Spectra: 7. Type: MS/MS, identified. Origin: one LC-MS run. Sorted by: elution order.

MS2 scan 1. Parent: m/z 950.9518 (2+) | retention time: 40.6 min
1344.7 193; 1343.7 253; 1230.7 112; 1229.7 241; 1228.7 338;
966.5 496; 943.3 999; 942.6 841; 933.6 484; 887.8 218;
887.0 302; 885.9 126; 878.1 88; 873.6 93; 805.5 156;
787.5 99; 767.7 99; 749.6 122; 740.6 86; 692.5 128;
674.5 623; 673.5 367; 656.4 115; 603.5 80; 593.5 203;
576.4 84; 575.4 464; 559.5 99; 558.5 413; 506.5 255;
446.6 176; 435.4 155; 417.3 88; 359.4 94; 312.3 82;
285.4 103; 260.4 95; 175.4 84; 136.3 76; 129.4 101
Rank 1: RKGTDDFDFAGSFQGPR 90%
Modifications: none
Chemical formula: C83H121N25O27
Source protein: CCAAT/enhancer-binding protein zeta (CEBPZ, Q03701)
Fragment matches:
ion	m/z
y6-NH3	674.5
y9	966.5
b5	558.5
b6	673.5
y11	1228.7
y12	1343.7
y11 13C	1229.7
y12 13C	1344.7
b6-NH3	656.4
b2	285.4
a1	129.4
b5 13C	559.5
y1	175.4
y3-NH3	312.3

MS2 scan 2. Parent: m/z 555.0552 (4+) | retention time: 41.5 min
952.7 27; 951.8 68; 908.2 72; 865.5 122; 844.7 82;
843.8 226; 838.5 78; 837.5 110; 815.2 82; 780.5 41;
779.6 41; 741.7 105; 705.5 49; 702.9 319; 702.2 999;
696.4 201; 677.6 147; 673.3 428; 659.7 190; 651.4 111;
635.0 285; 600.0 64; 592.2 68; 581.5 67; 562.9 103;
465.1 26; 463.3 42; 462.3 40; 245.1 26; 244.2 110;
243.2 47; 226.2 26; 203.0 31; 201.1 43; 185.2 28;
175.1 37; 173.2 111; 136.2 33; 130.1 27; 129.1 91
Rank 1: QPSVFVKSTEEGIARVLNSR 90%
Modifications: none
Chemical formula: C96H161N29O31
Source protein: Glutamate receptor ionotropic, kainate 5 (GRIK5, Q16478)
Fragment matches:
ion	m/z
b13 2+	702.2
y12 2+	673.3
y2-H2O	244.2
b15 2+ or y7	815.2
y1	175.1
b2	226.2

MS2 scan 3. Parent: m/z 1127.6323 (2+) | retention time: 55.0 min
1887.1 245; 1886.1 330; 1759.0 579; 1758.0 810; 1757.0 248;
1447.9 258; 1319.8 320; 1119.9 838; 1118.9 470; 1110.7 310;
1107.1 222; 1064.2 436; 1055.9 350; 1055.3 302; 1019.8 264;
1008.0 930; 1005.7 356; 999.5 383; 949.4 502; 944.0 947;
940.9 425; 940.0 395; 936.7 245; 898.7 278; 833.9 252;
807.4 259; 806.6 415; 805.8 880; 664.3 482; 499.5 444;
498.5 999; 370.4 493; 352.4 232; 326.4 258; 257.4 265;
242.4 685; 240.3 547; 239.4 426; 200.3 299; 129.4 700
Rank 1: KLQKPVEIAEDATLEETLVK 90%
Modifications: none
Chemical formula: C100H172N24O34
Source protein: PIN2/TERF1-interacting telomerase inhibitor 1 (PINX1, Q96BK5)
Fragment matches:
ion	m/z
b4	498.5
b9	1008.0
y1-H2O	129.4
b2	242.4
b3	370.4
parent-H2O 2+	1118.9
b4 13C	499.5
b15 2+	833.9
y16	1757.0
b8	936.7
b3-H2O	352.4

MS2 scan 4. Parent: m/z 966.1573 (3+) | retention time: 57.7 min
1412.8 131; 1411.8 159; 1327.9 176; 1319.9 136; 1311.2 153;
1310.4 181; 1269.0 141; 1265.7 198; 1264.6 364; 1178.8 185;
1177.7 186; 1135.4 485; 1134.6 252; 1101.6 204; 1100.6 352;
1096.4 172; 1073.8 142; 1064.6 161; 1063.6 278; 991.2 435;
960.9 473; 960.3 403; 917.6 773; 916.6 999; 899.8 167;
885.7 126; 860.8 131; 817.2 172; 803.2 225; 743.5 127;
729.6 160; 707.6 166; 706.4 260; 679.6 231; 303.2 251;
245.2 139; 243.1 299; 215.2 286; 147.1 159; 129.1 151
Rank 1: LEETLTREQKEGAFSNFPISEETIK 99%
Modifications: none
Chemical formula: C127H202N32O45
Source protein: ATP-dependent RNA helicase DDX50 (DDX50, Q9BQ39)
Fragment matches:
ion	m/z
y8	916.6
b17 2+	991.2
parent-H2O 3+	960.3
y11	1264.6
b9	1100.6
b2	243.1
a2	215.2
y9	1063.6
y6	706.4
b9 13C	1101.6
y11 13C	1265.7
y10	1177.7
b23-H2O 2+	1310.4
y23 2+	1327.9
b14 2+	817.2
b19 2+	1096.4
y9 13C	1064.6
y12	1411.8
y1	147.1
y1-H2O	129.1
b22 2+	1269.0
b15 2+	860.8
y12 13C	1412.8
b13 2+	743.5
y23 3+	885.7

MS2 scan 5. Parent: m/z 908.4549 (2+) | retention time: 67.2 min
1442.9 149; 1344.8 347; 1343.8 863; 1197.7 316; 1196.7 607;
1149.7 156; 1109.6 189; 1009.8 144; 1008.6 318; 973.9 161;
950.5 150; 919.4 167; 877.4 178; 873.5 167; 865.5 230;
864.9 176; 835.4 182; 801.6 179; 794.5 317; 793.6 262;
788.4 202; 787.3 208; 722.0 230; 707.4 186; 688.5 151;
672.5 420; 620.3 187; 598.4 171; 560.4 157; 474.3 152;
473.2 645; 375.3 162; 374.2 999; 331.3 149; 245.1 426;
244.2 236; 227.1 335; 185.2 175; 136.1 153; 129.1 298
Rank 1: [+42.0106]-SDEVFSTTLAYTKSPK 99%
Modifications: acetylation on the N-terminus
Chemical formula: C81H126N18O29
Source protein: Microtubule-associated protein 9 (MAP9, Q49MG5)
Fragment matches:
ion	m/z
b3	374.2
y12	1343.8
b4	473.2
y11	1196.7
b2	245.1
y12 2+	672.5
y12 13C	1344.8
b2-H2O	227.1
y9	1008.6
y7	794.5
y11 13C	1197.7
y1-H2O	129.1
y2	244.2
y13 2+	722.0
y10	1109.6
b5	620.3
b6	707.4
b3 13C	375.3
y5	560.4
imm Y	136.1
b4 13C	474.3
y3	331.3
y13	1442.9
y9 13C	1009.8

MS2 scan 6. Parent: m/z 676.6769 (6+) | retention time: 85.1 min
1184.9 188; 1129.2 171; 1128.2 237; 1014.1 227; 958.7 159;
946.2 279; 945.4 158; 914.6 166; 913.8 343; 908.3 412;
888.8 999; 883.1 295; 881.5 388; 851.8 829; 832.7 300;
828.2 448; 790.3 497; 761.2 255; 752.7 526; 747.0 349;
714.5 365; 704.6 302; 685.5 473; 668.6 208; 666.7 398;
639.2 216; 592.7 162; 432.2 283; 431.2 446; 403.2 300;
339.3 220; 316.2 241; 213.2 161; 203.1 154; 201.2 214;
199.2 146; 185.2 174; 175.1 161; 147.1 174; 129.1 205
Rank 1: MALIQM[+15.9949]GSVEEAVQALIDLHNHDLGENHHLRVSFSK 90%
Modifications: oxidation on M6
Chemical formula: C175H280N52O55S2
Source protein: Polypyrimidine tract-binding protein 1 (PTBP1, P26599)
Fragment matches:
ion	m/z
y22 3+	851.8
y19 3+	752.7
y20 3+	790.3
y21 3+	828.2
y18 3+	714.5
b7	761.2
b3	316.2
y19 2+	1128.2
y17 2+	1014.1
y1-H2O	129.1
y20 2+	1184.9
y1	147.1
b2-H2O	185.2
a2	175.1
b18 2+	958.7
y16 2+ or y25-NH3 3+	945.4
b2	203.1

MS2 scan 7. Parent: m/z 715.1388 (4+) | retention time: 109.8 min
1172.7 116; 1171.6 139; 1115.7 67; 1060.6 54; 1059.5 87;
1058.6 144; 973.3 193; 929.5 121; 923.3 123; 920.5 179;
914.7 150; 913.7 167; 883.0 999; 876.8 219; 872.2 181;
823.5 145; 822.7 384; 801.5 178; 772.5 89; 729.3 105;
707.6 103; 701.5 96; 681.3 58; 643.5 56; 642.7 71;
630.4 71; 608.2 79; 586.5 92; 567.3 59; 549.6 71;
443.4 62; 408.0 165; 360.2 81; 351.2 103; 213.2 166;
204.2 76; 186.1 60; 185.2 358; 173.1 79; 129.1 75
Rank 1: VLFVRNLATTVTEEILEKSFSEFGK 99%
Modifications: none
Chemical formula: C131H209N31O40
Source protein: Heterogeneous nuclear ribonucleoprotein R (HNRNPR, O43390)
Fragment matches:
ion	m/z
y23 3+	883.0
y14 2+	822.7
a2	185.2
y17 2+	973.3
y15 2+	872.2
y24 3+	920.5
y7	801.5
b8 or y16-H2O 2+	913.7
b2	213.2
y9	1058.6
y10	1171.6
y8	929.5
y10 13C	1172.7
y3	351.2
y12 2+	707.6
a6	701.5
y10 2+	586.5
y9 13C	1059.5
b3	360.2
b11 2+	608.2
y2	204.2
y1-H2O	129.1
b10	1115.7
y5	567.3

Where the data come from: Sample: Homo sapiens. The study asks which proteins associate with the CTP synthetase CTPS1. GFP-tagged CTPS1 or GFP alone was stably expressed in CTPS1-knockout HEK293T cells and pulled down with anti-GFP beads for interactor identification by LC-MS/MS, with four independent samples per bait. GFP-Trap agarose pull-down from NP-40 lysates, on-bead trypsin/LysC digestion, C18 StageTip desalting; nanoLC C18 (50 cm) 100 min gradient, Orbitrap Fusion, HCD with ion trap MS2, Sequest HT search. Sample details: strain: HEK293T; material: cells; extract: GFP-Trap immunoprecipitate, on-bead tryptic digest. Proteins were cut into peptides with trypsin. Which instrument and fragmentation? Orbitrap Fusion and HCD. Fragments were measured at unit resolution, so match them within 0.5 m/z.